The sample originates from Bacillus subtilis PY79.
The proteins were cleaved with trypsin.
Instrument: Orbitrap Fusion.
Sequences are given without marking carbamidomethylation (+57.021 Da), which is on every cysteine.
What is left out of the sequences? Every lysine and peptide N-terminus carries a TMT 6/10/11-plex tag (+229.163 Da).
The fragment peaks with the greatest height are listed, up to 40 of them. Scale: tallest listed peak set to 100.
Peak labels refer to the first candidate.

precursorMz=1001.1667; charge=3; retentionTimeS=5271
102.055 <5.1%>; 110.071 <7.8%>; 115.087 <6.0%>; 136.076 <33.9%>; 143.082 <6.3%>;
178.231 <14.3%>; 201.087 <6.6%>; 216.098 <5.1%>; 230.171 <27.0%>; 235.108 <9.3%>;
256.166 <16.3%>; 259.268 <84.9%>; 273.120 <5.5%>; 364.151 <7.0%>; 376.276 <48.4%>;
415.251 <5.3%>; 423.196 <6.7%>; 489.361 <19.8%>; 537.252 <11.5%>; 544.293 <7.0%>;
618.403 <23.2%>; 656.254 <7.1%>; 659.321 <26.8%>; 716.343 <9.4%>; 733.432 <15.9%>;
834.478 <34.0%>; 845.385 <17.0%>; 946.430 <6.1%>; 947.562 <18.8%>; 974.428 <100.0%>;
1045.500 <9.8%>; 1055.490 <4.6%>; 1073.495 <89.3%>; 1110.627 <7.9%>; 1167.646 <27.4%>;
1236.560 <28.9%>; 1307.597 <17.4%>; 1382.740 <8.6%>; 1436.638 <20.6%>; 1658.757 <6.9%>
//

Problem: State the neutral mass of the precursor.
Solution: By the relation M = (m/z − 1.00728) × 3, M is 3000.478 Da.

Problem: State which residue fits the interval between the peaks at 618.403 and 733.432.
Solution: Gap of 115.029 observed, consistent with residue mass 115.027 for aspartate (D).

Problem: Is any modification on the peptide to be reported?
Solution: The answer is no.

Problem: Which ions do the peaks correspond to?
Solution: 376.276 = y1+; 489.361 = y2+; 618.403 = y3+; 733.432 = y4+; 834.478 = y5+; 947.562 = y6+; 1110.627 = y7+; 1167.646 = y8+; 1382.740 = y10+; 415.251 = b2+; 544.293 = b3+; 1055.490 = b8-NH3+; 273.120 = int(SQG); 364.151 = int(YAE); 102.055 = immonium E; 136.076 = immonium Y; 230.171 = intact tag

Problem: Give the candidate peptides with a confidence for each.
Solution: ANENGEEVYAELASQGYITDEIK 90%

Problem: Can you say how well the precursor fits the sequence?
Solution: The calculated m/z is 1001.1729, so the error is -6.2 ppm.

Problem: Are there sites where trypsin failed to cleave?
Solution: None.

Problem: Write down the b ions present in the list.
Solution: b2 and b3.